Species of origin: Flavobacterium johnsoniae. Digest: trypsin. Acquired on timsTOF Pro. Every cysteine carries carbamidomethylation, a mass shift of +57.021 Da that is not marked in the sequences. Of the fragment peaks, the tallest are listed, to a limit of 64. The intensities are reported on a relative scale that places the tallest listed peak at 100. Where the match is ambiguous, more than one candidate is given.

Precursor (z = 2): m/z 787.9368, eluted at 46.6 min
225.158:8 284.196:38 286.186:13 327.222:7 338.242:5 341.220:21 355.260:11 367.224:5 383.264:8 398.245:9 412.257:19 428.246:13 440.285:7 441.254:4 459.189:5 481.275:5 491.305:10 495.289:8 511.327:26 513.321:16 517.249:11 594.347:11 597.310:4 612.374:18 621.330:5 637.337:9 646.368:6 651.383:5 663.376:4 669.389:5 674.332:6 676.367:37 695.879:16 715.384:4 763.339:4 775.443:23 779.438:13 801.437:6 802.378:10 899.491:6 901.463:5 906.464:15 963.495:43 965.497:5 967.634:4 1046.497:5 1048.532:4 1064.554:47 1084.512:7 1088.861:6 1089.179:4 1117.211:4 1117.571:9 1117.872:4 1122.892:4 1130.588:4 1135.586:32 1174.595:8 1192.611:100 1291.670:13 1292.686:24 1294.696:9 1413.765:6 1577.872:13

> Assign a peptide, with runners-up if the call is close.
IAVVGATGMVGEVMLK
Estimated confidence: very strong, 99%

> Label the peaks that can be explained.
676.367 is y6, 775.443 is y7 +V, 906.464 is y8 +M, 963.495 is y9 +G, 1064.554 is y10 +T, 1135.586 is y11 +A, 1192.611 is y12 +G, 1291.670 is y13 +V, 695.879 is y14²⁺ +V, 284.196 is b3 +IAV, 383.264 is b4 +V, 440.285 is b5 +G, 511.327 is b6 +A, 612.374 is b7 +T, 669.389 is b8 +G, 899.491 is b10 +MV, 1117.571 is y11-H2O, 1174.595 is y12-H2O, 637.337 is y13-H2O²⁺, 651.383 is b8-H2O, 779.438 is precursor-NH3²⁺

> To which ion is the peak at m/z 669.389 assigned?
m/z 669.389 corresponds to b8, i.e. the first 8 residues (IAVVGATG), charge 1+.